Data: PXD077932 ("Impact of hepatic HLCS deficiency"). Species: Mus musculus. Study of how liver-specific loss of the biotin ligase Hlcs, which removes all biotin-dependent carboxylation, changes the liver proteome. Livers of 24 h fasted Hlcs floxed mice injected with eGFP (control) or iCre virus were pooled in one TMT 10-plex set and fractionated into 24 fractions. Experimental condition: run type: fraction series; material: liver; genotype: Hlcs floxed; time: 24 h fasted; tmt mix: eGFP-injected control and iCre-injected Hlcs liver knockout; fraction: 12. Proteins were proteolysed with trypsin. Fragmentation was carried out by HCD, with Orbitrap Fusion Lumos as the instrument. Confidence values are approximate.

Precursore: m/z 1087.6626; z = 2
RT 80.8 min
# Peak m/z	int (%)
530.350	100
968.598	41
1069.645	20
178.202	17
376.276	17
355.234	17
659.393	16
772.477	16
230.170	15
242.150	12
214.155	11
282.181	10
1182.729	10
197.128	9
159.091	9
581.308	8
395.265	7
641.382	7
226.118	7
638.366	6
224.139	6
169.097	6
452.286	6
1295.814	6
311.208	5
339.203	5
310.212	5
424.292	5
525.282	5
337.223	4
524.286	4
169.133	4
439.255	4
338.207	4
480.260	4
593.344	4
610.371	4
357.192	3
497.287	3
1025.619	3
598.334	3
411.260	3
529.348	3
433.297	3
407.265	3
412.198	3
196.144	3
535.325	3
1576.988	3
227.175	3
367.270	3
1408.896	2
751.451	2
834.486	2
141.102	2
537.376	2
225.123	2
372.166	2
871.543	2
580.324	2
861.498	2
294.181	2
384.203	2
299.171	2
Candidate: QLLWGPALLITPVLEPGK(+229.16)
Probability: 0.99
Chemical formula: C102[13C]4H173N22[15N]O25; Error: +1.3 ppm; Share of listed intensity explained: 82%; Bonds covered: 14 of 17; Protein match: Lysosomal alpha-glucosidase (Gaa, P70699); Position in protein: 743-760; Organism: Mus musculus; Neutral mass: 2173.311 Da; Order taken from the database: Q1-L2, W4-G5, P6-A7
Assigned peaks: {"141.10": "internal PA-CO", "159.09": "W immonium", "169.10": "internal PA", "169.13": "internal PV-CO", "197.13": "internal PV", "214.16": "a2+", "224.14": "b2-H2O+", "225.12": "b2-NH3+", "226.12": "internal GPA", "227.18": "internal LL", "230.17": "whole tag", "242.15": "b2+", "282.18": "internal PAL", "310.21": "internal PVL", "337.22": "b3-H2O+", "338.21": "b3-NH3+", "339.20": "internal GPAL", "355.23": "b3+", "357.19": "internal LWG", "376.28": "y1+", "395.27": "internal PALL", "411.26": "internal ITPV", "412.20": "internal WGPA", "433.30": "y2+", "439.26": "internal PVLE", "524.29": "b4-NH3+", "530.35": "y3+", "580.32": "b5-H2O+", "581.31": "b5-NH3+", "598.33": "b5+", "641.38": "y4-H2O+", "659.39": "y4+", "772.48": "y5+", "861.50": "b8-H2O+", "871.54": "y6+", "968.60": "y7+", "1069.65": "y8+", "1182.73": "y9+", "1295.81": "y10+", "1408.90": "y11+", "1576.99": "y13+"}